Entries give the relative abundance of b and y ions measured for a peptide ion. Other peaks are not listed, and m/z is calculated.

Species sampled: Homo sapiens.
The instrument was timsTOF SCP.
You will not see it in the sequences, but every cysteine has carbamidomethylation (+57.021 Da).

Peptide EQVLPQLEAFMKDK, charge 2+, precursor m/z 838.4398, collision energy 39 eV
<pre>
1206.619; 58 y10
1109.566; 10 y9
1008.536; 17 b9
937.499; 24 b8
868.423; 14 y7
739.381; 13 y6
695.372; 17 b6
668.344; 19 y5
567.314; 22 b5
470.261; 100 b4
357.177; 73 b3
262.140; 20 y2
</pre>

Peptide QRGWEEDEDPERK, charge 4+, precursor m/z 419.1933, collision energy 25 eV
<pre>
786.353; 51 b6
657.310; 48 b5
644.336; 57 y5
529.309; 94 y4
528.268; 81 b4
432.257; 93 y3
342.188; 57 b3
322.672; 100 y5++
303.214; 67 y2
</pre>

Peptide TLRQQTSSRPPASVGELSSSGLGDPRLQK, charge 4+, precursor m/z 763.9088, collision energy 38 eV
<pre>
1035.532; 39 b20++
992.016; 57 b19++
983.563; 37 y9
926.542; 45 y8
904.984; 55 b17++
848.442; 67 b16++
813.458; 34 y7
756.436; 43 y6
679.375; 52 y13++
641.409; 100 y5
529.789; 49 b9++
463.775; 42 y8++
321.208; 60 y5++
314.182; 5 b5++
</pre>

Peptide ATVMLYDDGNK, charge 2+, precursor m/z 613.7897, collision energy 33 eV
<pre>
1054.487; 10 y9
955.419; 56 y8
824.378; 68 y7
711.294; 31 y6
548.231; 67 y5
433.204; 100 y4
</pre>

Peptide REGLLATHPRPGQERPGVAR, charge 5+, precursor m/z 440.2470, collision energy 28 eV
<pre>
779.422; 28 y14++
741.425; 20 b7
728.898; 41 y13++
640.378; 21 b6
569.341; 58 b5
533.791; 45 y10++
499.299; 100 y5
456.257; 50 b4
439.746; 42 b8++
402.246; 38 y4
343.172; 94 b3
328.204; 35 y6++
</pre>

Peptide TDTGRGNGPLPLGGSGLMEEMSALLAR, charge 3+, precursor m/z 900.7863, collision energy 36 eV
<pre>
1236.633; 56 b13
1179.612; 7 b12
1171.559; 67 b24++
1163.604; 76 y23++
1079.499; 36 b22++
1035.983; 76 b21++
1019.519; 41 y9
1000.021; 65 y20++
971.510; 55 y19++
970.463; 67 b20++
969.475; 30 b10
905.941; 76 b19++
890.476; 62 y8
866.442; 90 y17++
841.420; 72 b18++
775.900; 92 b17++
761.434; 70 y7
761.374; 81 y15++
759.338; 63 b8
719.358; 70 b16++
704.352; 7 y13++
690.847; 42 b15++
647.331; 58 b14++
630.393; 100 y6
618.820; 59 b13++
588.274; 49 b6
575.783; 33 y10++
543.361; 56 y5
533.767; 58 b11++
531.252; 57 b5
472.324; 33 y4
359.240; 78 y3
246.156; 50 y2
</pre>

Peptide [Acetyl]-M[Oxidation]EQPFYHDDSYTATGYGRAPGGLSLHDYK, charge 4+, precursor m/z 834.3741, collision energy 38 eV
<pre>
1471.547; 56 b11
1124.966; 78 b19++
1115.032; 24 y21++
932.471; 82 y18++
881.947; 73 y17++
846.429; 51 y16++
822.320; 76 b13++
795.905; 86 y15++
767.394; 80 y14++
762.378; 58 y6
685.862; 68 y13++
675.346; 57 y5
657.352; 100 y12++
466.745; 85 y8++
447.154; 85 b3
425.203; 95 y3
319.096; 49 b2
310.176; 34 y2
</pre>

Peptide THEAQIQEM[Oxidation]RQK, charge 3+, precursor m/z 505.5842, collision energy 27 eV
<pre>
835.409; 46 y6
707.350; 64 y5
707.349; 62 y11++
684.820; 76 b11++
680.336; 45 b6
638.819; 79 y10++
578.308; 80 y4
574.298; 45 y9++
567.252; 47 b5
538.779; 60 y8++
431.272; 44 y3
368.156; 30 b3
284.130; 100 b5++
</pre>